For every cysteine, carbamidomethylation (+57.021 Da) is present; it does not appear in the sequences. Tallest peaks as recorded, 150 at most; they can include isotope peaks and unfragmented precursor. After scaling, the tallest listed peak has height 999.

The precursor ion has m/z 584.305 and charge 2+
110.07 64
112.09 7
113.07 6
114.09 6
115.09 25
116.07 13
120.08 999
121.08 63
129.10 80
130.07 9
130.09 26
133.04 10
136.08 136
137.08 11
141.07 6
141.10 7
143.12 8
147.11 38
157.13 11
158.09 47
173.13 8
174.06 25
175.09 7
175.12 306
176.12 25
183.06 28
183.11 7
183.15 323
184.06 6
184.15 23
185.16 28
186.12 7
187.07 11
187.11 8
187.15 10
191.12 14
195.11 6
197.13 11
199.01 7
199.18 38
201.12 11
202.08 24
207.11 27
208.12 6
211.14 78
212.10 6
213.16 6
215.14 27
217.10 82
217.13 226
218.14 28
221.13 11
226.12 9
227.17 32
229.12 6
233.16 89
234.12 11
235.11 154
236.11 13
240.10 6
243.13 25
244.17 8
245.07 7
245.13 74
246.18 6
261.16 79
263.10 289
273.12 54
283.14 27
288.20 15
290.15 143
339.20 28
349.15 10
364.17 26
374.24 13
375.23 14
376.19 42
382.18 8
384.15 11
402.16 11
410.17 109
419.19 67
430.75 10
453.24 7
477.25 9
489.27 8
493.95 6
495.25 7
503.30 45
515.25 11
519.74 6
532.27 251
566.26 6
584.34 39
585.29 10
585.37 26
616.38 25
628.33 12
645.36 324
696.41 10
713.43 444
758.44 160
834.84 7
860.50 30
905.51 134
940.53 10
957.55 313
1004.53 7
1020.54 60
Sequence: FN[+0.9840]FLILEDR (confidence 0.50) or FN[+0.9840]FLLLEDR (confidence 0.50)
I/L variants: identical fragment masses.
Precursor neutral mass: 1166.595 Da
Fragment assignments (best match):
- y1, 175.12
- y2, 290.15
- y3, 419.19
- y4, 532.27
- y5, 645.36
- y6, 758.44
- y7, 905.51
- y8, 1020.54
- b2, 263.10
- b3, 410.17
- y1-NH3, 158.09
- y2-NH3, 273.12
- y3-NH3, 402.16
- y4-NH3, 515.25
- y5-NH3, 628.33
- a2, 235.11
- a3, 382.18
- internal LI-CO, 199.18
- internal LE-CO, 215.14
- internal LI, 227.17
- internal FL-CO, 233.16
- internal LE, 243.13
- internal ED, 245.07
- internal FL, 261.16
- internal FLI, 374.24
- internal N[+0.9840]FL, 376.19
- internal N[+0.9840]FLI, 489.27
- immonium R-NH3, 112.09
- immonium F, 120.08
- immonium F isotope, 121.08
- y1 isotope, 176.12
- a2 isotope, 236.11

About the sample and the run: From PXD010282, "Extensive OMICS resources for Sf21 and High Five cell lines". The study covers Spodoptera frugiperda and Trichoplusia ni. Conditions of this sample: strain: Sf21; material: cells; extract: tryptic peptides, high pH reversed-phase prefractionated; method: MaxQuant Andromeda peak list, HCD FTMS. Proteins were proteolysed with trypsin. Where isotope peaks gave a fragment's charge, it was converted to its singly charged m/z.